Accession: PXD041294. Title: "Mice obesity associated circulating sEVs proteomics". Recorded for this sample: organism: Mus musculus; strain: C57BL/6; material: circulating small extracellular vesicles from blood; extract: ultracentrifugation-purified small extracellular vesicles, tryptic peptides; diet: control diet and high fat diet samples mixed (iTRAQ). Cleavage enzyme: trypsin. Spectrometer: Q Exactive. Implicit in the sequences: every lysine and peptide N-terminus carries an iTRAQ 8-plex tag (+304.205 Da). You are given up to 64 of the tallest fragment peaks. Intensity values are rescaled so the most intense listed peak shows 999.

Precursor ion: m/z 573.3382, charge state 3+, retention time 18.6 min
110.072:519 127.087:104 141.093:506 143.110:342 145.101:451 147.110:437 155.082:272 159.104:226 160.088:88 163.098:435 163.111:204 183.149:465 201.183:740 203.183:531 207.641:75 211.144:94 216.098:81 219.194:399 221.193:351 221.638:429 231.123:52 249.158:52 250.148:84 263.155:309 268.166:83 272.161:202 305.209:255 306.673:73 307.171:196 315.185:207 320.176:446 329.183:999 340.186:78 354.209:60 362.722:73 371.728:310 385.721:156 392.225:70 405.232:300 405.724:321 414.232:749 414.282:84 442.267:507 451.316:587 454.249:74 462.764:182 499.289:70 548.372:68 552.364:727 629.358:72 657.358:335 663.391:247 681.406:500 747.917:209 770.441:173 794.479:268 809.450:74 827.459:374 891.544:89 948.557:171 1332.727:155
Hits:
- HTNLGPLETK, firm
Modifications: only the fixed ones
Error: -3.3 ppm
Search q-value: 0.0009
What each peak is:
m/z 329.18: b(3)(2+)
m/z 414.23: b(5)(2+)
m/z 552.36: y(2)
m/z 451.32: y(1)
m/z 110.07: imm(H)
m/z 442.27: b(1)
m/z 681.41: y(3)
m/z 183.15: int. PL-CO
m/z 320.18: b(3)-H2O(2+)
m/z 221.64: b(1)(2+)
m/z 827.46: b(5)
m/z 657.36: b(3)
m/z 405.72: b(5)-NH3(2+)
m/z 263.16: b(2)-H2O(2+)
m/z 405.23: b(5)-H2O(2+)
m/z 155.08: int. GP
m/z 794.48: y(4)
m/z 305.21: cleaved tag
m/z 663.39: y(3)-H2O
m/z 272.16: b(2)(2+)
m/z 462.76: b(6)(2+)
m/z 770.44: b(4)
m/z 948.56: y(6)
m/z 385.72: b(4)(2+)
m/z 127.09: int. GP-CO
m/z 211.14: int. PL
m/z 891.54: y(5)
m/z 414.28: a(1)
m/z 268.17: y(2)-NH3(2+)
m/z 216.10: int. TN
m/z 340.19: int. PLE
m/z 454.25: b(6)-NH3(2+)
m/z 809.45: b(5)-H2O
m/z 629.36: a(3)